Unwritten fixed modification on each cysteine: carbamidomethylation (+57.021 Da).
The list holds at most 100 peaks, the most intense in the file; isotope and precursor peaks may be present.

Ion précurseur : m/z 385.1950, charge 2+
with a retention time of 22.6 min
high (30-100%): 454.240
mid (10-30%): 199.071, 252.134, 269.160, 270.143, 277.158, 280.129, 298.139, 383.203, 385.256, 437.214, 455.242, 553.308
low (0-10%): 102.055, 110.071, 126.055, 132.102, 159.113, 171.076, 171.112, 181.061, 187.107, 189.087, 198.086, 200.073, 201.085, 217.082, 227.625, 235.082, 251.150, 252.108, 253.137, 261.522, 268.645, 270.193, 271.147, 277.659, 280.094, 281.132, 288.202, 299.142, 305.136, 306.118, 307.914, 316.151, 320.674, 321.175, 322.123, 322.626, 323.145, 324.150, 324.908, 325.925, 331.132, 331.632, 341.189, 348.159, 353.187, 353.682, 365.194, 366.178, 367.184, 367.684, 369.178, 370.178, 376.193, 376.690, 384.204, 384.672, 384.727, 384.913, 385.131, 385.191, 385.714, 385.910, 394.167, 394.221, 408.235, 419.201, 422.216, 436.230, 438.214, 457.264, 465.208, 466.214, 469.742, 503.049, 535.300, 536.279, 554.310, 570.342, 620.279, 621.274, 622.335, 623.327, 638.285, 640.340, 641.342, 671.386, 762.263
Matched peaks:
132.10: y1 +L
269.16: y2 +H
383.20: y3 +N
454.24: y4 +A
227.63: y4++
553.31: y5 +V
277.16: y5++
640.34: y6 +S
320.67: y6++
217.08: b2 +ES
316.15: b3 +V
638.29: b6 +ANH
251.15: y2-H2O
365.19: y3-H2O
366.18: y3-NH3
436.23: y4-H2O
437.21: y4-NH3
536.28: y5-NH3
268.65: y5-NH3++
622.34: y6-H2O
199.07: b2-H2O
298.14: b3-H2O
369.18: b4-H2O
620.28: b6-H2O
102.06: a1
189.09: a2
376.19: parent-H2O++
159.11: int. SV-CO
171.11: int. VA
187.11: int. SV
252.11: int. NH
323.15: int. ANH
422.22: int. VANH
110.07: H immonium
200.07: b2-H2O isotope
277.66: y5++ isotope
299.14: b3-H2O isotope
321.18: y6++ isotope
324.15: int. ANH isotope
367.18: y3-NH3 isotope
370.18: b4-H2O isotope
384.20: y3 isotope
438.21: y4-NH3 isotope
455.24: y4 isotope
554.31: y5 isotope
641.34: y6 isotope
Possible identities: {"ESVANHL": "firm"}
Calculated mass: 768.3766 Da; Mass error: -1.5 ppm; Precursor neutral mass: 768.375 Da

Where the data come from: Recorded for this sample: run type: standard. Fragmented using HCD. No biological sample was used; the peptides were synthesised.